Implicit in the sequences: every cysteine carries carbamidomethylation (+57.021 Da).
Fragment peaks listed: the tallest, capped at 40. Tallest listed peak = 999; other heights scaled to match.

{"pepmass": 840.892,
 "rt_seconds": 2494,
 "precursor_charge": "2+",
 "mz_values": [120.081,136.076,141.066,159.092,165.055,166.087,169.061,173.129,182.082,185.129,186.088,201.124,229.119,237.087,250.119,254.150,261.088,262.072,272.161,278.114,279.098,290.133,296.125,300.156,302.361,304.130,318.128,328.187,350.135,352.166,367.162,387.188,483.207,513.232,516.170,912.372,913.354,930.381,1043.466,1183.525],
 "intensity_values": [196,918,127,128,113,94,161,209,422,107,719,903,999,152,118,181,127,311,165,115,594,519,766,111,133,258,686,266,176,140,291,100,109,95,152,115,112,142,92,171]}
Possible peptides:
* DLVNDNGDSIASIANY, probable, 90%
Molecular formula: C70H109N19O29 | Observed mass: 1679.769 Da | Order taken from the database: D1-L2, N4-S9, A11-I13
Fragment assignments: 229.119 b2, 136.076 imm. Y, 201.124 a2, 296.125 y2, 186.088 int AN, 279.098 y2-NH3, 182.082 y1, 367.162 y3, 328.187 b3, 254.150 int SIA-H2O, 350.135 y3-NH3, 1183.525 b12-H2O, 272.161 int SIA, 930.381 b9, 278.114 y2-H2O, 912.372 b9-H2O, 913.354 b9-NH3, 185.129 int IA, 387.188 int DSIA, 1043.466 b10

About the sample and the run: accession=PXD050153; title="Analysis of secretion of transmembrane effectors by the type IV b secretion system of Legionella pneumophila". Taxon: Legionella pneumophila. The peptides result from digestion with trypsin. Instrument and fragmentation method: Q Exactive, HCD.